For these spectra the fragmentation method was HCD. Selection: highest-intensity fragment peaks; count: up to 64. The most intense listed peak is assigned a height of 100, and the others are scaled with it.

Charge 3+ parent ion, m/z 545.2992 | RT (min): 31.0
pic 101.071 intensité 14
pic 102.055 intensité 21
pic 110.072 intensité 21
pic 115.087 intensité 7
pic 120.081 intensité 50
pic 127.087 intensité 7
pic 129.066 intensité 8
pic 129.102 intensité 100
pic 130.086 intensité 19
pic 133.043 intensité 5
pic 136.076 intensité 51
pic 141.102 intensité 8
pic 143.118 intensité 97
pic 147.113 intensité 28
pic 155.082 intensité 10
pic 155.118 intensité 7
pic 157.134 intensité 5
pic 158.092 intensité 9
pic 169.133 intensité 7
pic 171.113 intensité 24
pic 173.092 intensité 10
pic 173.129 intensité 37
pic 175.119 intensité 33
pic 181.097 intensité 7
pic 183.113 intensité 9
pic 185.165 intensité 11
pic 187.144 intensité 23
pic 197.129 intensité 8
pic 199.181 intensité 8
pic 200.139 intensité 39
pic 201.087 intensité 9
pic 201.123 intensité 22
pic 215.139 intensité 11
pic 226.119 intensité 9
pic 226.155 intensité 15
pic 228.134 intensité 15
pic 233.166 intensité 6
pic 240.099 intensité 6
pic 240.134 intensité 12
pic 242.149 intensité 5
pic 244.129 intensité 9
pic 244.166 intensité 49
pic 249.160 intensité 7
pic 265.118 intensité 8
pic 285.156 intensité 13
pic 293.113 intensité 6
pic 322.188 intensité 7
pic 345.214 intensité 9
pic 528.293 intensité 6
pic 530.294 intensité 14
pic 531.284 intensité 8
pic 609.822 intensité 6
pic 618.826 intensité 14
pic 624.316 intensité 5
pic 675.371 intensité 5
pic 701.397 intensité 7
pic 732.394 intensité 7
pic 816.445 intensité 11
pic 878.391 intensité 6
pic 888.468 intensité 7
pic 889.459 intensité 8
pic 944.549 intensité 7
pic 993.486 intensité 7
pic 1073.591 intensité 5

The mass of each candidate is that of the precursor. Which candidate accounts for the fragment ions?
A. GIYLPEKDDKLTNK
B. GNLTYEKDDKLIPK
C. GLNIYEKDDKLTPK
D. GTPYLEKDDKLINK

C; GLNIYEKDDKLTPK.

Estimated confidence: firm
Marked peaks:
147.113 y1
244.166 y2
345.214 y3
816.445 y7
944.549 y8
1073.591 y9
618.826 y10^2
675.371 y11^2
732.394 y12^2
171.113 b2
285.156 b3
129.102 y1-H2O
130.086 y1-NH3
226.155 y2-H2O
528.293 y9-H2O^2
609.822 y10-H2O^2
143.118 a2
102.055 Imm-E
136.076 Imm-Y